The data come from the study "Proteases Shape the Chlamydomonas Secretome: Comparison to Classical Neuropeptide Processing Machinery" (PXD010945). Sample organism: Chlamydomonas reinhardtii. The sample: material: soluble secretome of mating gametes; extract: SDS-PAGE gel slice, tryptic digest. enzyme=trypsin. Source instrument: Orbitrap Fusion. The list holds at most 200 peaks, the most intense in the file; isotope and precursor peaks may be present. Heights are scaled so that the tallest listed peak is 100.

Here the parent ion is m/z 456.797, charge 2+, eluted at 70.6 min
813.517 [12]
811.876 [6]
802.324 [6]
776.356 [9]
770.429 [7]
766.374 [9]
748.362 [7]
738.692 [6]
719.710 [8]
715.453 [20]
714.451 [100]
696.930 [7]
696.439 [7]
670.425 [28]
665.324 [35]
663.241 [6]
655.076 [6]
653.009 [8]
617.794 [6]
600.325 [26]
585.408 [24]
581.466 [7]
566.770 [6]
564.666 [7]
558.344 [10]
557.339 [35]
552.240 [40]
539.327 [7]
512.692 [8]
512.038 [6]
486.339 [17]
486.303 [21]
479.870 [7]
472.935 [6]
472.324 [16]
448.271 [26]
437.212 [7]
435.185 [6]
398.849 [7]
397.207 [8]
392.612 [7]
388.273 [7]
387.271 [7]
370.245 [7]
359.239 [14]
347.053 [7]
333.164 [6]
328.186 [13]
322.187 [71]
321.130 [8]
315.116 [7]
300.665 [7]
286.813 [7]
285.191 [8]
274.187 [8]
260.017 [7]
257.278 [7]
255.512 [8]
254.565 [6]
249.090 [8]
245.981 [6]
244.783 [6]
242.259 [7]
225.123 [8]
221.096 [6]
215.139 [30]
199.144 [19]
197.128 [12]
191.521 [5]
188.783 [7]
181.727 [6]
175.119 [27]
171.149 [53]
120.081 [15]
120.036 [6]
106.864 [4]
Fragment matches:
175.12 y1
274.19 y2
387.27 y3
486.34 y4
585.41 y5
714.45 y6
813.52 y7
199.14 b2
328.19 b3
370.25 y3-NH3
696.44 y6-H2O
171.15 a2
715.45 y6 13C
Proposed peptides:
1) VVEVVLVR, probability 0.99
Intensity explained: 31%
Observed mass: 911.579 Da